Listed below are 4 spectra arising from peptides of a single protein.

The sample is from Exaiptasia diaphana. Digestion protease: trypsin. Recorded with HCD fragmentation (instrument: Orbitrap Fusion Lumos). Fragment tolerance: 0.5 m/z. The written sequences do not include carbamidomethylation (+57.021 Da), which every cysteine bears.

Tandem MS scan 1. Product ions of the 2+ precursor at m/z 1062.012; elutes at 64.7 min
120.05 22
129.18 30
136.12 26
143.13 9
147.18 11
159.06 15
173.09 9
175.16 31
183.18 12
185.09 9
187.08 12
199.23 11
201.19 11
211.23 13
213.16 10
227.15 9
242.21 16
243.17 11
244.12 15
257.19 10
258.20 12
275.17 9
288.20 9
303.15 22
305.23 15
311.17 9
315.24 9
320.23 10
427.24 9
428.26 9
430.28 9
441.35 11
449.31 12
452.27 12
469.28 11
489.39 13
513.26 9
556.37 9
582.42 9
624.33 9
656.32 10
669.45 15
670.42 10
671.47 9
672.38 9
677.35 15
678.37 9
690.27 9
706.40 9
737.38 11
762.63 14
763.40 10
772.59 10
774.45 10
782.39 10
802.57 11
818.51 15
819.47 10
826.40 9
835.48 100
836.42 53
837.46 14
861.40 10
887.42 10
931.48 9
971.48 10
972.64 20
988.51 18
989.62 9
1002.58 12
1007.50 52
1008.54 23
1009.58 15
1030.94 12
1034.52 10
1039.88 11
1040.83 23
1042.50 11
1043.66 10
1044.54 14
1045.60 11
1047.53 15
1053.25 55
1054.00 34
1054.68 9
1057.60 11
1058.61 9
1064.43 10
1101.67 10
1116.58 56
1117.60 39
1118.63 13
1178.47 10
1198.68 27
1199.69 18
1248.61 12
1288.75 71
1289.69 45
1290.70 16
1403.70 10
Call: YREGTLDGDNGYISLFFR, secure
Labelled peaks:
120.05	imm. F
175.16	y1
303.15	b2-NH3
305.23	y2-NH3
320.23	b2
449.31	b3
452.27	y3-NH3
469.28	y3
582.42	y4
669.45	y5
782.39	y6
818.51	b7-NH3
819.47	b7-NH3 M+1
835.48	b7
836.42	b7 M+1
1002.58	y8
1007.50	b9
1008.54	b9 M+1
1053.25	prec-H2O++
1116.58	y9
1117.60	y9 M+1
1178.47	b11
1288.75	y11
1289.69	y11 M+1
1403.70	y12

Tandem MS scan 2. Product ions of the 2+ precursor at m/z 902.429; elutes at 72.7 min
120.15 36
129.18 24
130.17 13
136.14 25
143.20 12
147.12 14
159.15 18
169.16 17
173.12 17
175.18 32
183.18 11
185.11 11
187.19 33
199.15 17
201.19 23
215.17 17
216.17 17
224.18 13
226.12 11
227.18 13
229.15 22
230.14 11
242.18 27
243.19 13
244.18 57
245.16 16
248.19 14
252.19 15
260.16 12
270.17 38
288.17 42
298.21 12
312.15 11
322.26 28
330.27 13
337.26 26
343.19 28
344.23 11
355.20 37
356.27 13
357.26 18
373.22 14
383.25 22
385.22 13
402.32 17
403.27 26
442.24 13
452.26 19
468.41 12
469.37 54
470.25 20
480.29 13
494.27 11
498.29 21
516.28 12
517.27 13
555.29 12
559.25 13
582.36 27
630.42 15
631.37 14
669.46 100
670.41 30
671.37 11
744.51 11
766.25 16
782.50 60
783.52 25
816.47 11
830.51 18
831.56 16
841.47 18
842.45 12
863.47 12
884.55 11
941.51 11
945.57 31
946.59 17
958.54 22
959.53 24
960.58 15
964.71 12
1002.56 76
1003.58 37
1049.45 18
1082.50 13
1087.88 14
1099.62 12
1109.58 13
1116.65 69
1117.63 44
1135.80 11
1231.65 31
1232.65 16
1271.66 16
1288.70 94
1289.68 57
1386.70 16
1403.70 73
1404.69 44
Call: EGTLDGDNGYISLFFR, secure
Labelled peaks:
120.15	imm. F
136.14	imm. Y
159.15	a2
169.16	b2-H2O
175.18	y1
187.19	b2
260.16	a3
270.17	b3-H2O
288.17	b3
322.26	y2
373.22	a4
383.25	b4-H2O
452.26	y3-NH3
469.37	y3
470.25	y3 M+1
498.29	b5-H2O
516.28	b5
555.29	b6-H2O
582.36	y4
669.46	y5
670.41	y5 M+1
782.50	y6
783.52	y6 M+1
841.47	b9-H2O
842.45	b9-H2O M+1
945.57	y7
946.59	y7 M+1
1002.56	y8
1003.58	y8 M+1
1099.62	y9-NH3
1116.65	y9
1117.63	y9 M+1
1231.65	y10
1232.65	y10 M+1
1271.66	y11-NH3
1288.70	y11
1289.68	y11 M+1
1386.70	y12-NH3
1403.70	y12
1404.69	y12 M+1

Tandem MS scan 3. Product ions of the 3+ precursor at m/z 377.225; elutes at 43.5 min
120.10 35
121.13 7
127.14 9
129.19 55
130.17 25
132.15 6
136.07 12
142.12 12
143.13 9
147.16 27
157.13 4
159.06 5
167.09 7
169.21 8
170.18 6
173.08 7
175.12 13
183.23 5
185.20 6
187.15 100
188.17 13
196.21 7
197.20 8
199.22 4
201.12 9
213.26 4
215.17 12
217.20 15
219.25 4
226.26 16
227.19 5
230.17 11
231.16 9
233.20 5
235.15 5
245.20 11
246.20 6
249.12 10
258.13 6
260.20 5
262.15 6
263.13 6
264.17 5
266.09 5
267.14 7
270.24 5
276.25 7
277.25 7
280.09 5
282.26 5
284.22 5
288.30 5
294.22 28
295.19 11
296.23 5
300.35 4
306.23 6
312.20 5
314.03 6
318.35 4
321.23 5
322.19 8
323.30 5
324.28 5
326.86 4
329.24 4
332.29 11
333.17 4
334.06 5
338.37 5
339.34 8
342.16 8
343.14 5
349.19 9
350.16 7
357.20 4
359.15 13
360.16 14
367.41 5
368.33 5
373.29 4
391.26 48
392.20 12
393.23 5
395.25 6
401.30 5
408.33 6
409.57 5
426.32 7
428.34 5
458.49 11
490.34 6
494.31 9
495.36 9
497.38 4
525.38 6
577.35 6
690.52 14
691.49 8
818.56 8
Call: DVPKLSVPFK, secure
Labelled peaks:
120.10	imm. F
129.19	y1-H2O
147.16	y1
187.15	a2
197.20	b2-H2O
215.17	b2
284.22	a3
294.22	y2
312.20	b3
391.26	y3
392.20	y3 M+1
458.49	y8++
490.34	y4
577.35	y5
690.52	y6

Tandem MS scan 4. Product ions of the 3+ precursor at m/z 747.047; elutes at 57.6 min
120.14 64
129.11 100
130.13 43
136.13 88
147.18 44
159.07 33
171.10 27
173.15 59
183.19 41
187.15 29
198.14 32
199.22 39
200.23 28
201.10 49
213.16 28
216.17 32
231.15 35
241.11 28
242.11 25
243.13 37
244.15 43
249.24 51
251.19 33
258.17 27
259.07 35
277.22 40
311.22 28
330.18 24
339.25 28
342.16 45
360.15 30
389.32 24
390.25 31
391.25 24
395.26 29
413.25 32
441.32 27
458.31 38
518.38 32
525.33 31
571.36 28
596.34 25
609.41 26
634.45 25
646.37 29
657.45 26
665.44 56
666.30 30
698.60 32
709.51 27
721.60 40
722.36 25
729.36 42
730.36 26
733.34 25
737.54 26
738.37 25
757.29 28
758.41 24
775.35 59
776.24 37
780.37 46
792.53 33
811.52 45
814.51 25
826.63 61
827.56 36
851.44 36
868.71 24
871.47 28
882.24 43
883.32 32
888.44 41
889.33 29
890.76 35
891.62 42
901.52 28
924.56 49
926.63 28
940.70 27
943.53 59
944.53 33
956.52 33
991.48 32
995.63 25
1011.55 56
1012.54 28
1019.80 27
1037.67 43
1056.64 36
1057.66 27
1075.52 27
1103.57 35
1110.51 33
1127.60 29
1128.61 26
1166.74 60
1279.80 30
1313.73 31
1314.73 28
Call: EETVEPIKWALYDFKNEK, secure
Labelled peaks:
120.14	imm. F
129.11	y1-H2O
136.13	imm. Y
147.18	y1
159.07	imm. W
231.15	a2
241.11	b2-H2O
258.17	y2-H2O
259.07	b2
360.15	b3
390.25	y3
441.32	b4-H2O
518.38	y4
657.45	y10++ or a6
665.44	y5
666.30	y5 M+1
721.60	y11++
780.37	y6
826.63	y13++
926.63	b8
940.70	y15++
943.53	y7
944.53	y7 M+1
991.48	y16++
1056.64	y8
1057.66	y8 M+1
1127.60	y9
1128.61	y9 M+1
1313.73	y10
1314.73	y10 M+1

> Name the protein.
Neurexin-4 (A0A913WRN9).

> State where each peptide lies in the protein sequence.
YREGTLDGDNGYISLFFR (658-675), EGTLDGDNGYISLFFR (660-675), DVPKLSVPFK (981-990), EETVEPIKWALYDFKNEK (1024-1041).

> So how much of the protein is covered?
The covered part amounts to 46 of 1166 residues (4%).